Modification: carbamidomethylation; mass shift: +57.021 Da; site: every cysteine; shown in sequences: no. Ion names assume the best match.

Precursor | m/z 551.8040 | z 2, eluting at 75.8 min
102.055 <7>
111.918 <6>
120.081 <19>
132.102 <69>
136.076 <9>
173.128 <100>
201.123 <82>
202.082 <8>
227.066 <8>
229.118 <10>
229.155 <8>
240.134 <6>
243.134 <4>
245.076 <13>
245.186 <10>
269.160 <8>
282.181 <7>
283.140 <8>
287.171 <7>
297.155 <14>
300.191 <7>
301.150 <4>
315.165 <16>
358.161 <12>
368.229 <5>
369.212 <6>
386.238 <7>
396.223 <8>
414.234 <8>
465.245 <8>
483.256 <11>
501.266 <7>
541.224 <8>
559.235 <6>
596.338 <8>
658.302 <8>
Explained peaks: y1 132.102 | y2 245.186 | b2 201.123 | b3 300.191 | b5 414.234 | b6 501.266 | b3-H2O 282.181 | b5-H2O 396.223 | b6-H2O 483.256 | b7-H2O 596.338 | a2 173.128 | a5 386.238 | int(GGS) 202.082 | int(ED-H2O) 227.066 | int(DL) 229.118 | int(IE) 243.134 | int(ED) 245.076 | int(VGGS) 301.150 | int(GGSI) 315.165 | int(IED) 358.161 | immonium E 102.055
Suggested sequence: SLVGGSIEDLL
Reliability: secure, 99%
Molecular formula: C48H83N11O18 | Theoretical neutral mass: 1101.5918 Da | Error: +1.5 ppm | Backbone bonds with an ion: 6 of 10 | Protein match: Protein SphX (sphX, P39665) | Residues: 321-331 | Species: Synechococcus elongatus | Cleavage: one end was not made by the enzyme | Order taken from the database: S1-L2, I7-D9

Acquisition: The sample material stems from Synechococcus elongatus PCC 7942 = FACHB-805. The digest was prepared with trypsin. Analysis was carried out on Q Exactive.